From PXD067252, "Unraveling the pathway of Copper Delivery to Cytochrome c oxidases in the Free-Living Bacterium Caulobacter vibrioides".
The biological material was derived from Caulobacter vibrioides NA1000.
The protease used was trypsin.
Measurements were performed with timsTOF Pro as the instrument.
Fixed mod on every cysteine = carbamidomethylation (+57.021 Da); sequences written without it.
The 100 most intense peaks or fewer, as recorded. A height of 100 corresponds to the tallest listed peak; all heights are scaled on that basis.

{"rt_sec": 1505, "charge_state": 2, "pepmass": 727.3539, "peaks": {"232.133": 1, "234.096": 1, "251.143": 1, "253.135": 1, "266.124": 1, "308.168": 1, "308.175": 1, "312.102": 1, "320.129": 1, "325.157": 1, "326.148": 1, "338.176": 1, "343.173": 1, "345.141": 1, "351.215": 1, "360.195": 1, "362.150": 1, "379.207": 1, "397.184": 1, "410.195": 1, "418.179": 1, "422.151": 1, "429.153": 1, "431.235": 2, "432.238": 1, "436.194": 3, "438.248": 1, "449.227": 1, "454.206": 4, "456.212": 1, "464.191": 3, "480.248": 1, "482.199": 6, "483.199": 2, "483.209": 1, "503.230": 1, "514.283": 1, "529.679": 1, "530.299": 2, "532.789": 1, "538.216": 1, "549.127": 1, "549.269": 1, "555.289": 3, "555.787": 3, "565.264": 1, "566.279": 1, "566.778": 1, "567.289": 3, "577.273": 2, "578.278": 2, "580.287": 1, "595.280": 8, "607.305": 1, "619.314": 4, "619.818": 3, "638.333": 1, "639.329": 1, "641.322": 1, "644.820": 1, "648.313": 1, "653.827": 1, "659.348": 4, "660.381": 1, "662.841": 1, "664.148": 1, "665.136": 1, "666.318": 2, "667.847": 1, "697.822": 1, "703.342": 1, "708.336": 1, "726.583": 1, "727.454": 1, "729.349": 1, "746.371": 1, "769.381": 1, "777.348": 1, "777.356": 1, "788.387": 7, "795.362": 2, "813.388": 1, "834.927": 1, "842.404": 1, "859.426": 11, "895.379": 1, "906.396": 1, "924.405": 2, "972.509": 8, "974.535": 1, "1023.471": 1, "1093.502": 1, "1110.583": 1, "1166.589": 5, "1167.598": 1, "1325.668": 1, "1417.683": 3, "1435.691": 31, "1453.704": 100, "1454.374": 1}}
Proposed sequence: ESAGHLAEEVAQGR
Confidence in the match: almost certain
PTMs: none
Monoisotopic mass: 1452.6957 Da
Share of listed intensity explained: 74%
Cleavages seen: 10 of 13
Precursor neutral mass: 1452.693 Da
Peak labels:
266.124 int AGH
343.173 y3-NH3
345.141 b4
360.195 y3
379.207 int AGHL
431.235 y4
432.238 y4 isotope
454.206 a5
464.191 b5-H2O
482.199 b5
483.199 b5 isotope
503.230 b10-H2O^2
530.299 y5
555.289 y10^2
555.787 y10^2 isotope
567.289 a6
577.273 b6-H2O
578.278 b6-H2O isotope
595.280 b6
619.314 y12^2
619.818 y12^2 isotope
648.313 b7-H2O
653.827 y13-H2O^2
659.348 y6
666.318 b7
777.348 b8-H2O
788.387 y7
795.362 b8
842.404 y8-NH3
859.426 y8
906.396 b9-H2O
924.405 b9
972.509 y9
1023.471 b10
1166.589 y11
1167.598 y11 isotope
1453.704 p